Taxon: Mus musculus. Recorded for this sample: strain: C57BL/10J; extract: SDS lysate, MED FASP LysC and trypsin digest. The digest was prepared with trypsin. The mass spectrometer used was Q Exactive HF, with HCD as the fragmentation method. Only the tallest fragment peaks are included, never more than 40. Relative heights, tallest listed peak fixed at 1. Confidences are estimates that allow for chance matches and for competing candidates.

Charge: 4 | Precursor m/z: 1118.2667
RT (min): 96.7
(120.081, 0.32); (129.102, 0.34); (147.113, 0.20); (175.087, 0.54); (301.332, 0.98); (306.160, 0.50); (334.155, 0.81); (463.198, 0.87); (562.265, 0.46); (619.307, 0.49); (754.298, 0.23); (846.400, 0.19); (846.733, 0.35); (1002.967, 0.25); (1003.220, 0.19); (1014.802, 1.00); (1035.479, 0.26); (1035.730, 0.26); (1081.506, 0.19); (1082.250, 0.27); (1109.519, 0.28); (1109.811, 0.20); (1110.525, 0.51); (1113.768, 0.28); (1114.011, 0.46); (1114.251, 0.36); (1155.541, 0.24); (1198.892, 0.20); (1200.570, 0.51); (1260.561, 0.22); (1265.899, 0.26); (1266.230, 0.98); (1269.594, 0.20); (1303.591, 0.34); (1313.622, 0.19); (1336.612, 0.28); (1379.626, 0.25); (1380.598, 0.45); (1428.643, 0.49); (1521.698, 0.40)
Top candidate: FWEVISDEHGIDPTGSYHGDSDLQLERINVYYN(deam)EATGNK, probability 50%; else FWEVISDEHGIDPTGSYHGDSDLQLERIN(deam)VYYNEATGNK, probability 25%; else FWEVISDEHGIDPTGSYHGDSDLQLERINVYYNEATGN(deam)K, probability 10%
Precursor neutral mass: 4469.038 Da
What each peak is (top candidate): imm(F) = 120.081 | y1-H2O = 129.102 | y1 = 147.113 | a2 = 306.160 | b2 = 334.155 | b3 = 463.198 | b4 = 562.265 | y6 = 619.307 | y22³⁺ = 846.400 | y22³⁺ M+1 = 846.733 | y27³⁺ = 1014.802 | precursor-H2O⁴⁺ = 1113.768 | precursor-NH3⁴⁺ = 1114.011 | y31³⁺ = 1155.541 | y21²⁺ = 1200.570 | y22-NH3²⁺ = 1260.561 | y34³⁺ = 1265.899 | y34³⁺ M+1 = 1266.230 | y35³⁺ = 1303.591 | b11 = 1313.622 | y36³⁺ = 1336.612 | y37³⁺ = 1379.626 | b12 = 1428.643 | y27²⁺ = 1521.698